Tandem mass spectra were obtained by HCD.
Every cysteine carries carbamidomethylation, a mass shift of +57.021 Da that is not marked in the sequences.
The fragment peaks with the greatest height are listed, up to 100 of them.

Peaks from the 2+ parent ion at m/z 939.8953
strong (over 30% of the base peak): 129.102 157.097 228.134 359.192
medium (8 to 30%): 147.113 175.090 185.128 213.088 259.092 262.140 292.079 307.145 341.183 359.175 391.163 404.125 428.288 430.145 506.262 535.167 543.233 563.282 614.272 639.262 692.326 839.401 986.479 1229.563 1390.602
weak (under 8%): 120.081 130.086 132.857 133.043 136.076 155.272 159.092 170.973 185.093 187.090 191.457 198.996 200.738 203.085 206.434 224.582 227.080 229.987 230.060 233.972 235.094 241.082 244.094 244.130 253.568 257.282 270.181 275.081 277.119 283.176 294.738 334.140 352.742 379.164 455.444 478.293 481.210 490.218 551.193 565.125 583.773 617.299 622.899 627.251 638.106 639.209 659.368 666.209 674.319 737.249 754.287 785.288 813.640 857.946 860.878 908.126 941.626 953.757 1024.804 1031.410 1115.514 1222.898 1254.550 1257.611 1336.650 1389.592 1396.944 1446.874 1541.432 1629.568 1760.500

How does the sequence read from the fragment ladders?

Neutral precursor mass: 1877.776 Da, from m/z 939.8953 at charge 2+.

The y ions, taken from the C-terminus, build up from water plus a proton (19.018):
y1 147.113: +128.095 = K
y2 262.140: +115.027 = D
y3 359.192: +97.052 = P
y4 506.262: +147.070 = F
y5 563.282: +57.020 = G
y6 692.326: +129.044 = E
y7 839.401: +147.075 = F
y8 986.479: +147.078 = F
y9 1115.514: +129.035 = E
y10 1229.563: +114.049 = N
y11 1389.592: +160.029 = C(+57.02)
Last y ion to MH+: 489.19 = an open gap

Series: b; read from: N-terminus; start: a proton (1.007):
b 157.097: +156.090 = a gap (could be R, or G + V, in either order)
b 228.134: +71.037 = A
b 359.175: +131.041 = M
b 490.218: +131.043 = M

Partial sequence: (156.090 Da)AMMCNEFFEGFPDK.

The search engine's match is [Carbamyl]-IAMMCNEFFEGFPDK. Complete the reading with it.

156.090 Da is [Carbamyl]-I, whose residues add up to 156.090.
Total: 1877.779 Da calculated, 1877.776 Da from the precursor.

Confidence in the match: 99%
Explained peaks: 147.113 -> y1 +K; 262.140 -> y2 +D; 359.192 -> y3 +P; 506.262 -> y4 +F; 563.282 -> y5 +G; 692.326 -> y6 +E; 839.401 -> y7 +F; 986.479 -> y8 +F; 1115.514 -> y9 +E; 1229.563 -> y10 +N; 1389.592 -> y11 +C; 157.097 -> b1 +[Carbamyl]-I; 228.134 -> b2 +A; 359.175 -> b3 +M; 490.218 -> b4 +M; 130.086 -> y1-NH3; 244.130 -> y2-H2O; 341.183 -> y3-H2O; 674.319 -> y6-H2O; 129.102 -> a1; 175.090 -> internal AM-CO; 185.093 -> internal PD-CO; 203.085 -> internal AM; 213.088 -> internal PD; 244.094 -> internal NE; 275.081 -> internal CN; 277.119 -> internal EF; 292.079 -> internal MC; 334.140 -> internal FEG; 391.163 -> internal NEF; 404.125 -> internal CNE; 481.210 -> internal FFEG; 535.167 -> internal MCNE; 551.193 -> internal CNEF; 120.081 -> immonium F; 133.043 -> immonium C(cam); 1390.602 -> y11 iso1